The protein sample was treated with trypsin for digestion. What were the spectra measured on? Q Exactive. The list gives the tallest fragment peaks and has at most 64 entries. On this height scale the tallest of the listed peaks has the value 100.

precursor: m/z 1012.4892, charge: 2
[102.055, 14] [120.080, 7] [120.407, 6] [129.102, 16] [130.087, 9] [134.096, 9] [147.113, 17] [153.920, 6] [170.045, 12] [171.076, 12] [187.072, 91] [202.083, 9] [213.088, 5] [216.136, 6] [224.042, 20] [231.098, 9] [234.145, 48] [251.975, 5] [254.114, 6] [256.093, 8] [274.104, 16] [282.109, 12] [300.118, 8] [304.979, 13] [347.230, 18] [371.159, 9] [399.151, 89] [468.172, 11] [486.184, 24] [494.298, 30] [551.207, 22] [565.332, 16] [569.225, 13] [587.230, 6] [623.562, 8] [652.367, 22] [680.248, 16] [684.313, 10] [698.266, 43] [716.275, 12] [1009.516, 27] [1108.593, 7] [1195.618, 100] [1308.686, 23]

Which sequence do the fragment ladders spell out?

A neutral mass of 2022.964 Da follows from the precursor at m/z 1012.4892 with charge 2+.

y series, reading in from the C-terminus, initial value water plus a proton (19.018):
y1 147.113: +128.095 = K
y2 234.145: +87.032 = S
y3 347.230: +113.085 = L/I
y4 494.298: +147.068 = F
y5 565.332: +71.034 = A
y6 652.367: +87.035 = S
y? 1009.516: +357.149 = a gap of unknown composition
y? 1108.593: +99.077 = V
y? 1195.618: +87.025 = S
y? 1308.686: +113.068 = L/I
From the last y ion to the whole peptide (MH+): 715.29 = a gap of unknown composition

b-ion series, N-terminus onward, starting at 1.007 (a proton):
b2 213.088: +212.081 = a gap that may be D + P (this step gives no order)
b? 399.151: +186.063 = a gap that may be W, or A + D, or E + G (this step gives no order)
b? 486.184: +87.033 = S
b? 587.230: +101.046 = T
b? 716.275: +129.045 = E

Partial sequence: [gap 212.081][gap 186.063]STELSV[gap 357.149]SAFLSK. I and L are not distinguished.

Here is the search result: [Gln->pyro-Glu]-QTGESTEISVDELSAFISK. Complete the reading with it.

The gap of 212.081 is [Gln->pyro-Glu]-QT, calculated 212.080.
The gap of 186.063 is GE, calculated 186.064.
The gap of 357.149 is DEL, calculated 357.154.
Total: 2022.963 Da calculated, 2022.964 Da from the precursor.

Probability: 0.99
Interpreted peaks:
- 147.113: y1
- 234.145: y2
- 347.230: y3
- 494.298: y4
- 565.332: y5
- 652.367: y6
- 1009.516: y9
- 1108.593: y10
- 1195.618: y11
- 1308.686: y12
- 213.088: b2
- 399.151: b4
- 486.184: b5
- 587.230: b6
- 716.275: b7
- 129.102: y1-H2O
- 130.087: y1-NH3
- 216.136: y2-H2O
- 468.172: b5-H2O
- 569.225: b6-H2O
- 698.266: b7-H2O
- 371.159: a4
- 187.072: internal-GE
- 231.098: internal-TE
- 256.093: internal-GES-H2O
- 274.104: internal-GES
- 102.055: E immonium
- 120.080: F immonium